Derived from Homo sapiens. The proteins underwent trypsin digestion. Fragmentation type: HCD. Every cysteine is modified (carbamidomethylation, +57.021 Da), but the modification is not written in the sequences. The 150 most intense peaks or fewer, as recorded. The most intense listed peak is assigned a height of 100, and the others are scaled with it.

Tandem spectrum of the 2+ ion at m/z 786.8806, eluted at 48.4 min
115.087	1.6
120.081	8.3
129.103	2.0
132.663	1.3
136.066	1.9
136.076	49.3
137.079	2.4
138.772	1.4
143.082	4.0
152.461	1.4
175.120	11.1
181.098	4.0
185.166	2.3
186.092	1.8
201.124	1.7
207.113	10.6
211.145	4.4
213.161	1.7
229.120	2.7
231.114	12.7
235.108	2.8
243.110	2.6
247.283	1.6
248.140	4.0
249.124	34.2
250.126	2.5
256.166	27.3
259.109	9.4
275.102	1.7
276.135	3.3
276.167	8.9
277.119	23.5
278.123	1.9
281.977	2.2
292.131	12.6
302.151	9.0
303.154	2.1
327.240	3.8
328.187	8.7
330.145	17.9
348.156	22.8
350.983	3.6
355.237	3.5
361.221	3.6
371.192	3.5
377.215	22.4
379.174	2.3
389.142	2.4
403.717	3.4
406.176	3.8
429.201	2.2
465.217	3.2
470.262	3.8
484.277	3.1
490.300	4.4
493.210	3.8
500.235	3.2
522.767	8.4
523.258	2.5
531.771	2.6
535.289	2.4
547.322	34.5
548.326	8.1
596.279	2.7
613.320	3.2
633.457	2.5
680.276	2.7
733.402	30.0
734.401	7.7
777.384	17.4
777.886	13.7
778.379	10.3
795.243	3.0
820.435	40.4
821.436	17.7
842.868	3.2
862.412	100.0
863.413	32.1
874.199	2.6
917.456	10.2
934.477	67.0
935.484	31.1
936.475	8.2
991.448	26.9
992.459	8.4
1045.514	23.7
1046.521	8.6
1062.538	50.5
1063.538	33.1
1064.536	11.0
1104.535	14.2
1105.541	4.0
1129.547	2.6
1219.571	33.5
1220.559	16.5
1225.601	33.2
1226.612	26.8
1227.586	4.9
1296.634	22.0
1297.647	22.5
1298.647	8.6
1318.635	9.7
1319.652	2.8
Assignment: Q(deam)FAYQNSWGLTTR
Chance of being right: 0.99
Other possibilities: none close
Formula: C71H101N19O22 | Error: +6.2 ppm | Explained intensity: 61% | Backbone bonds with an ion: 11 of 12 | Organism: Homo sapiens
Labelled peaks: 120.08: imm. F; 136.08: imm. Y; 137.08: imm. Y isotope; 175.12: y1; 207.11: AY-CO internal; 235.11: AY internal; 243.11: QN internal; 249.12: a2; 250.13: a2 isotope; 259.11: b2-H2O; 276.17: y2; 277.12: b2; 278.12: b2 isotope; 292.13: YQ internal; 330.15: b3-H2O; 348.16: b3; 377.22: y3; 406.18: YQN internal; 490.30: y4; 493.21: b4-H2O; 522.77: y9-H2O++; 523.26: y9-NH3++; 531.77: y9++; 547.32: y5; 548.33: y5 isotope; 733.40: y6; 734.40: y6 isotope; 820.44: y7; 821.44: y7 isotope; 917.46: y8-NH3; 934.48: y8; 935.48: y8 isotope; 1045.51: y9-NH3; 1046.52: y9-NH3 isotope; 1062.54: y9; 1063.54: y9 isotope; 1064.54: y9 2nd isotope; 1225.60: y10; 1226.61: y10 isotope; 1296.63: y11; 1297.65: y11 isotope; 1298.65: y11 2nd isotope